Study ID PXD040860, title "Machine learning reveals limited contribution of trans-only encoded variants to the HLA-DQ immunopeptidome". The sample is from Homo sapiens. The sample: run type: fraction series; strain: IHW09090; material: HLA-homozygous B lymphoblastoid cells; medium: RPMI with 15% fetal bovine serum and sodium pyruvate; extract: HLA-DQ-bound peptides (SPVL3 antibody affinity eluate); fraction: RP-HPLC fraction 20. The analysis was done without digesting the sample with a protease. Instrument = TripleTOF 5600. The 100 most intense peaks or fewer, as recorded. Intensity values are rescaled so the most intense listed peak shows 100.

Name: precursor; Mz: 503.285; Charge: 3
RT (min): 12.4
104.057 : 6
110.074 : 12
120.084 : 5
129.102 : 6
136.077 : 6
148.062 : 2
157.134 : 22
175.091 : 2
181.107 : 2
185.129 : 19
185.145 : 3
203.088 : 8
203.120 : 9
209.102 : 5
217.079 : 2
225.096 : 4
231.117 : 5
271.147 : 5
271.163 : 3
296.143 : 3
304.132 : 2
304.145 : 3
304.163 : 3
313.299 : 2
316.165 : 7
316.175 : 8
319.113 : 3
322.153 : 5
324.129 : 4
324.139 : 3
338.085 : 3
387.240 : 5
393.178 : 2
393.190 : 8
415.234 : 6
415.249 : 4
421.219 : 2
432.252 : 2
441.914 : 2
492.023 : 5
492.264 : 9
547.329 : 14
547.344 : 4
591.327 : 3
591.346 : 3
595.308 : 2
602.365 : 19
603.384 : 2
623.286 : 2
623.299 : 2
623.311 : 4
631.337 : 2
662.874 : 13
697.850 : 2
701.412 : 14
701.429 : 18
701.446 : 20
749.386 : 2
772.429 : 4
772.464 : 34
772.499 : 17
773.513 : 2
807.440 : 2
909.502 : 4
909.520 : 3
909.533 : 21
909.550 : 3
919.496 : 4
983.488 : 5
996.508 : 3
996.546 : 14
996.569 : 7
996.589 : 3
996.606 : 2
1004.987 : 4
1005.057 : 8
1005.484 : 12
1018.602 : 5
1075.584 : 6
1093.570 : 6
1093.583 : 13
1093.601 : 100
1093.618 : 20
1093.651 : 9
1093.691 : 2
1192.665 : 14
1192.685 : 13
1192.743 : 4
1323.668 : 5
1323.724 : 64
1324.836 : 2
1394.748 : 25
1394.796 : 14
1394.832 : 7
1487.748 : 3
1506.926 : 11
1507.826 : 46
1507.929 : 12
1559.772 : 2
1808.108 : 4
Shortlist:
1. LAMVPSHAVVARTVG, 0.99
Intensity explained: 34%
Cleavages seen: 10 of 14
Taxon: Bos taurus
Precursor neutral mass: 1506.833 Da
Order not shown by the fragments: V10-A11, R12-G15
Assigned peaks: 110.074 -> immonium H, 157.134 -> a2, 185.129 -> b2, 316.165 -> b3, 322.153 -> PSH internal, 387.240 -> a4, 393.190 -> PSHA internal, 415.234 -> b4, 421.219 -> VPSH internal, 432.252 -> y4, 441.914 -> y13^3+, 591.327 -> PSHAVV internal, 602.365 -> y6, 701.429 -> y7, 772.464 -> y8, 909.520 -> y9, 996.569 -> y10, 1075.584 -> y11-18, 1093.618 -> y11, 1192.685 -> y12, 1323.724 -> y13, 1394.748 -> y14